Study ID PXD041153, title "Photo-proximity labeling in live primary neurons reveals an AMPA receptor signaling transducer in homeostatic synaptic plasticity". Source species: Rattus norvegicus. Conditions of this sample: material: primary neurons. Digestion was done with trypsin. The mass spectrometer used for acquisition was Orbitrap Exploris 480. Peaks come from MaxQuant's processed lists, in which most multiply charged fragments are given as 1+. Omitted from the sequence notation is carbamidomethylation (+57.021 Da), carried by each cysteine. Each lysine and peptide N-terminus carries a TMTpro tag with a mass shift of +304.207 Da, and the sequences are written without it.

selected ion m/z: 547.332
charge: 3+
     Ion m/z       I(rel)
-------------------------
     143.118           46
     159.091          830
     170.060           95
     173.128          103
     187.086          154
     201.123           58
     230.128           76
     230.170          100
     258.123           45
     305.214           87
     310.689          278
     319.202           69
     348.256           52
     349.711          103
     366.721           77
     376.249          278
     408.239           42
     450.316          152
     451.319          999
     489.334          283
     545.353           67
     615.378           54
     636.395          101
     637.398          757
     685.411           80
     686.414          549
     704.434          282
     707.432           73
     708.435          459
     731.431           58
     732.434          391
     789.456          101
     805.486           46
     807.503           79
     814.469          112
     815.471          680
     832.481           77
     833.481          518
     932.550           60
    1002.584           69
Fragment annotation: {"451.319": "y1", "637.398": "y2", "319.202": "y2^2", "708.435": "y3", "807.503": "y4", "376.249": "b1", "489.334": "b2", "732.434": "b4", "833.481": "b5", "932.550": "b6", "310.689": "y2-17^2", "815.471": "b5-18", "348.256": "a1", "805.486": "a5", "173.128": "internal TV-28", "201.123": "internal TV", "230.128": "internal AW-28", "258.123": "internal AW", "159.091": "imm. W", "305.214": "tag ion"}
Top candidate: ALGWTVAWK, 0.99
Explained intensity: 72% | Cleavages seen: 7 of 8 | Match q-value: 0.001 | Protein's organism: Streptomyces avidinii | Neutral mass: 1638.974 Da | Termini: one end was not made by the enzyme | Residues the ladder does not order: G3-W4